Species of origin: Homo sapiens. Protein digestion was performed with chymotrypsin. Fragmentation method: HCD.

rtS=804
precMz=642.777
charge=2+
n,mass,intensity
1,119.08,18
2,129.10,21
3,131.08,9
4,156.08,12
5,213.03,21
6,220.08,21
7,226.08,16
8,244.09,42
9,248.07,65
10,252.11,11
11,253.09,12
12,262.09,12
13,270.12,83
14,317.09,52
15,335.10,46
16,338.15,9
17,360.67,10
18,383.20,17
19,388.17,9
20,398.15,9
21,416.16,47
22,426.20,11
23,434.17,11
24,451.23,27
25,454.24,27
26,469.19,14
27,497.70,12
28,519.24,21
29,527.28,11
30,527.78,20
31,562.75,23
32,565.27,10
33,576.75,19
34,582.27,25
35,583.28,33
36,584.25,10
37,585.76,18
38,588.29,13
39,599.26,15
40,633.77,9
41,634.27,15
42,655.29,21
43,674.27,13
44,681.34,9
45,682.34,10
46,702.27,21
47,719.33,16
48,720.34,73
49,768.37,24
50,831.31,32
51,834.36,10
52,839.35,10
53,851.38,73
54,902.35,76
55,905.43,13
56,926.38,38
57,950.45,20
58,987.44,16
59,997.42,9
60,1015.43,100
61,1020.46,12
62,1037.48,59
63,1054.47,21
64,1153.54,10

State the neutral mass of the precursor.
From (m/z − 1.00728) × 2 we get 1283.539 Da.

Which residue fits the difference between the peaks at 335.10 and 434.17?
Observed difference: 99.07. Matching residue: valine (V). Residue mass: 99.07.

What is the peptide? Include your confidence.
SC[+57.0215]SVMHEALHN
Posterior probability: 99%

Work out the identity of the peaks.
a2 (220.08) | b2 (248.07) | y2-H2O (252.11) | y2-NH3 (253.09) | y2 (270.12) | b3-H2O (317.09) | b3 (335.10) | internal HEA (338.15) | y6(2+) (360.67) | y3 (383.20) | internal MHE (398.15) | b7(2+) (416.16) | y7(2+) (426.20) | b4 (434.17) | internal HEAL (451.23) | y4 (454.24) | internal MHEA (469.19) | y9(2+) (519.24) | y5-H2O (565.27) | b10(2+) (576.75) | y5 (583.28) | y10(2+) (599.26) | p-H2O(2+) (633.77) | p-NH3(2+) (634.27) | a6 (674.27) | b6 (702.27) | y6 (720.34) | b7 (831.31) | y7-NH3 (834.36) | y7 (851.38) | b8 (902.35) | y8 (950.45) | a9 (987.44) | b9-H2O (997.42) | b9 (1015.43) | y9-NH3 (1020.46) | y9 (1037.48)

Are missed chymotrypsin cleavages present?
Total missed: 1 (after L9).

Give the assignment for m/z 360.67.
At m/z 360.67: y6(2+), corresponding to the last 6 residues (HEALHN), charge 2+.

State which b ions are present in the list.
b2, b3, b4, b6, b7, b8, b9 and b10.

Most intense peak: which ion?
m/z 1015.43, ion b9, the first 9 residues (SCSVMHEAL), charge 1+.